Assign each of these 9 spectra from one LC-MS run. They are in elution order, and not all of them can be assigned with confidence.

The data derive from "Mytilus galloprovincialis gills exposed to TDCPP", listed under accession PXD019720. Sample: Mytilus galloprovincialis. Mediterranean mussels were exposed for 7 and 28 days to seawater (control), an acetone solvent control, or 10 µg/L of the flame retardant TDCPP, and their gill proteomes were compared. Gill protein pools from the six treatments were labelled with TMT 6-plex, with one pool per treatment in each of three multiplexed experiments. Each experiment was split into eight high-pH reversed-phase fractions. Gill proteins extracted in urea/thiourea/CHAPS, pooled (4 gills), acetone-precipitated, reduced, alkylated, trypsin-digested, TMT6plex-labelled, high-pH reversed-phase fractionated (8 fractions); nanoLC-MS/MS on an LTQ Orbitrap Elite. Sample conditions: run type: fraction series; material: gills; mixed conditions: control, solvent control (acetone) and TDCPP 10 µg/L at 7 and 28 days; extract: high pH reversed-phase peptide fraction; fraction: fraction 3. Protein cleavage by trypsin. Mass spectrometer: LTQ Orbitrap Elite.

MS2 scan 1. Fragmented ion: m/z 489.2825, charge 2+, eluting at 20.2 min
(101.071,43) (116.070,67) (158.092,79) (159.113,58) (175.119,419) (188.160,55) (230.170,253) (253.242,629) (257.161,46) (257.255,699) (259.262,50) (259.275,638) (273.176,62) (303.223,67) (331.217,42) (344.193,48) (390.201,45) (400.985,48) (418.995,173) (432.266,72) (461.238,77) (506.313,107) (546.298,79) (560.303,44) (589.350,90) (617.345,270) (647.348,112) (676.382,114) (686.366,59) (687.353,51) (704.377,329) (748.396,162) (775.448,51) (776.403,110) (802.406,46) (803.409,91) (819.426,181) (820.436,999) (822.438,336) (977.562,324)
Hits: {"[TMT6plex]-TTGQSVR": "likely, 80%", "something else": "long shot, 20%"}
Ion assignments: 175.12 y1; 546.30 y5; 647.35 y6; 331.22 b1; 432.27 b2; 617.35 b4; 704.38 b5; 158.09 y1-NH3; 257.16 y2-NH3; 344.19 y3-NH3; 686.37 b5-H2O; 687.35 b5-NH3; 303.22 a1; 589.35 a4; 676.38 a5; 977.56 precursor; 101.07 imm Q; 230.17 tag ion

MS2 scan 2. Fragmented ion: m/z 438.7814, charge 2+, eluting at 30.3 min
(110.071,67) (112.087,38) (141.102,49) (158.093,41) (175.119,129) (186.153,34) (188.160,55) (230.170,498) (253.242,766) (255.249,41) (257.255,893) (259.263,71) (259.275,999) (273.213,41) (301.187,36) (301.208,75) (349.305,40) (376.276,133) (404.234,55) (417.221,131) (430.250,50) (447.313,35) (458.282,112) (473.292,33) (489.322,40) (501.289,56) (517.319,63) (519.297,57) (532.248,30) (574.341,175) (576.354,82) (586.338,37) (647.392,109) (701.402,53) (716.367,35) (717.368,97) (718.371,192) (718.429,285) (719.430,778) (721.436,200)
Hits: no reliable match

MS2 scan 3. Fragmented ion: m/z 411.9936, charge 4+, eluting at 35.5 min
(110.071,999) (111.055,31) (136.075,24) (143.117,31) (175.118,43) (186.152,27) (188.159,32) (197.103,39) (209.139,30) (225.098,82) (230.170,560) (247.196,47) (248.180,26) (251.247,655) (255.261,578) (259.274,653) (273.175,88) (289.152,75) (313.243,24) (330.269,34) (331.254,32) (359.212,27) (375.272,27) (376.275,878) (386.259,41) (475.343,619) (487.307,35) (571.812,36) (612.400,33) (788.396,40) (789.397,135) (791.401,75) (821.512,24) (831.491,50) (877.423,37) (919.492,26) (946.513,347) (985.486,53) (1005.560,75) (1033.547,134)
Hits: {"[TMT6plex]-EK[TMT6plex]DDSHVK[TMT6plex]": "very likely, 95%"}
Ion assignments: 376.28 y1; 475.34 y2; 612.40 y3; 359.21 b1; 831.49 b3; 946.51 b4; 1033.55 b5; 1005.56 a5; 197.10 int SH-CO; 225.10 int SH; 110.07 imm H; 230.17 tag ion

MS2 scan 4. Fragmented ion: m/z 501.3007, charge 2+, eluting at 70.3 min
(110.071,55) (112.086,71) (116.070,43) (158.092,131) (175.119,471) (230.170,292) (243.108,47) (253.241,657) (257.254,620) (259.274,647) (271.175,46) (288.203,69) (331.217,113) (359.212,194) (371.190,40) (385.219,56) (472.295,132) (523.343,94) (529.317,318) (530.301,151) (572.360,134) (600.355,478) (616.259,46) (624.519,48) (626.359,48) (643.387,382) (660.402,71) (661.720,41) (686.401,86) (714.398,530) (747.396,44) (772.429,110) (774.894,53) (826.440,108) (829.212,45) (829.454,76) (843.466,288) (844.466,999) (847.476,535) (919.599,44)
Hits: {"[TMT6plex]-ELGANLR": "very likely, 95%"}
Ion assignments: 175.12 y1; 288.20 y2; 530.30 y5; 643.39 y6; 359.21 b1; 472.30 b2; 529.32 b3; 600.36 b4; 714.40 b5; 158.09 y1-NH3; 271.18 y2-NH3; 385.22 y3-NH3; 626.36 y6-NH3; 331.22 a1; 572.36 a4; 686.40 a5; 243.11 int GAN; 112.09 imm R-NH3; 230.17 tag ion

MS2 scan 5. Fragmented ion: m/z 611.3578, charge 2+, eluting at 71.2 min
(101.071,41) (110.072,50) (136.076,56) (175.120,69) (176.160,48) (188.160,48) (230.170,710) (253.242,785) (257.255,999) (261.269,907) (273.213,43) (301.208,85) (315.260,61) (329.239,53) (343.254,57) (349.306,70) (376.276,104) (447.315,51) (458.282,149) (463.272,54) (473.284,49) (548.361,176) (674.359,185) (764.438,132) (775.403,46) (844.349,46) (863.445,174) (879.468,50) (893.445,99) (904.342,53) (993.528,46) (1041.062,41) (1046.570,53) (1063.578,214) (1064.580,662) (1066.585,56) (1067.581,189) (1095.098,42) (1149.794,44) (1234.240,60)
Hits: {"[TMT6plex]-IDTDTAK[TMT6plex]": "likely, 75%", "something else": "long shot, 25%"}
Ion assignments: 376.28 y1; 447.32 y2; 548.36 y3; 764.44 y5; 879.47 y6; 343.25 b1; 458.28 b2; 674.36 b4; 775.40 b5; 315.26 a1; 230.17 tag ion

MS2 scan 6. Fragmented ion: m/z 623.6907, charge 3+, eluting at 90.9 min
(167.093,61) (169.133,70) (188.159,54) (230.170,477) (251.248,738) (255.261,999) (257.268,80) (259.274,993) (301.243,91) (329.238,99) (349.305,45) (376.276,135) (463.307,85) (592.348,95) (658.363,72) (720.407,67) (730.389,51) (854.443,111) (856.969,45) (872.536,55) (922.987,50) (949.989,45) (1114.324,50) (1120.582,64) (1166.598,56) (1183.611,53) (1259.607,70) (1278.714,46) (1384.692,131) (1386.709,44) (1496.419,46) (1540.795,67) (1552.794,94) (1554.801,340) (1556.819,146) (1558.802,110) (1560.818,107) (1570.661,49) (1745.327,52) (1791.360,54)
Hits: no peptide assigned

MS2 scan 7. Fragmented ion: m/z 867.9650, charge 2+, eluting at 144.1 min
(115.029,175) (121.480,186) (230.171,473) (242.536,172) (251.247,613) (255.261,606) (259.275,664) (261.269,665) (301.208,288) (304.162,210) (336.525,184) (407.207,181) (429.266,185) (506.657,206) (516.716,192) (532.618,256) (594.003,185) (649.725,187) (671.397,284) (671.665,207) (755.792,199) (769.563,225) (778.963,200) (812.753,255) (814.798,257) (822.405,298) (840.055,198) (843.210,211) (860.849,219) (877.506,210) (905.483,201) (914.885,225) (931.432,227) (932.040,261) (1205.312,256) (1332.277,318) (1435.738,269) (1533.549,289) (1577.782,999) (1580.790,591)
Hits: {"[TMT6plex]-AQLEFSNLVAEER": "toss-up, 60%", "something else": "toss-up, 40%"}
Ion assignments: 304.16 y2; 301.21 b1; 429.27 b2; 671.40 b4; 905.48 b6; 407.21 y7-NH3++; 230.17 tag ion

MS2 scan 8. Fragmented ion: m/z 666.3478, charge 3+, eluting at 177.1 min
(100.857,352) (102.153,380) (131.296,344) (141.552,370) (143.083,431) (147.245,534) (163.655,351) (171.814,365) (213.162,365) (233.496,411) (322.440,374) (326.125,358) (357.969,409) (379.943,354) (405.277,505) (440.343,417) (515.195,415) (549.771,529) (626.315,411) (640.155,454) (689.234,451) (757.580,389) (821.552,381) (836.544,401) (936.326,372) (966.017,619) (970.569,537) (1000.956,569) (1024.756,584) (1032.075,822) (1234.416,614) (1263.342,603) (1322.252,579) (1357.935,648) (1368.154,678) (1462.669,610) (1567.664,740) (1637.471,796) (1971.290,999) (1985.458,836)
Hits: unassigned

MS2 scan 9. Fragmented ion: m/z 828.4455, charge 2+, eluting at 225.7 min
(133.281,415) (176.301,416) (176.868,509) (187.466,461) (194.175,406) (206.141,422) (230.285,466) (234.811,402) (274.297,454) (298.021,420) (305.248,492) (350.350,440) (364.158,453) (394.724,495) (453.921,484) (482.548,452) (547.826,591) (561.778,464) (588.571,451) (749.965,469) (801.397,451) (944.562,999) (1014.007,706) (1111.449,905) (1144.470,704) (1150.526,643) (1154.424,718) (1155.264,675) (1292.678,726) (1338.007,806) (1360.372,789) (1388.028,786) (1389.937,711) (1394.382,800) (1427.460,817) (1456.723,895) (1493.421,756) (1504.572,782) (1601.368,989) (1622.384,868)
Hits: unassigned